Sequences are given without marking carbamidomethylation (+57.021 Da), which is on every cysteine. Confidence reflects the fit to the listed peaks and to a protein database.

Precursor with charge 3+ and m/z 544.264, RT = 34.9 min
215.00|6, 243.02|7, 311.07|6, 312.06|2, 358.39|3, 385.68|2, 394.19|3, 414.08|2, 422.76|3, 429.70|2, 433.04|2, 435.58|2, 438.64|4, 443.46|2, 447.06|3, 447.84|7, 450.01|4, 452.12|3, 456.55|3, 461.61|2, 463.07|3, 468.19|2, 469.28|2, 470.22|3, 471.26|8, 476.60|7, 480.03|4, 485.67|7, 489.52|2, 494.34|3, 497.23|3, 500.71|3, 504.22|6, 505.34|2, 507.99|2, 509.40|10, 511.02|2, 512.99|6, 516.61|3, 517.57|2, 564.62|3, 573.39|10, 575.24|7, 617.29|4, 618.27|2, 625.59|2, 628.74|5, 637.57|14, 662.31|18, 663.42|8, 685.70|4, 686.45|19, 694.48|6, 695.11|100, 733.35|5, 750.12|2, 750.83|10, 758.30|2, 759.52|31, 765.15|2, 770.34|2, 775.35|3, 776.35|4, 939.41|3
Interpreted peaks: 695.11 -> y12^2+, 759.52 -> y13^2+, 662.31 -> y6, 637.57 -> y11^2+, 509.40 -> y9^2+, 573.39 -> y10^2+, 750.83 -> y13-NH3^2+ or y13-H2O^2+, 663.42 -> y6 isotope, 575.24 -> y5, 504.22 -> y4, 733.35 -> y7, 505.34 -> y4 isotope, 770.34 -> b6
Call: IEDQQRQASAAREE
Match confidence: almost certain
Other contenders: none
Modifications: none
Bonds covered: 10 of 13
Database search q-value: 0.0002
From protein: Oxysterol-binding protein-like protein 1 (obp1, O94512)
Protein positions: 462-475
Order not shown by the fragments: A11-E14

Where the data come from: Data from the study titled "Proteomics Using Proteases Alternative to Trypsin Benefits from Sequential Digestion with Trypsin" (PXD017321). Source organism: Schizosaccharomyces pombe OY26. Recorded for this sample: strain: oy26; material: whole cell lysate; extract: in-gel digest with GluC. Protease: Glu-C. Measured on LTQ Orbitrap Elite (CID). Fragment masses are of low resolution, good to about 0.5 m/z.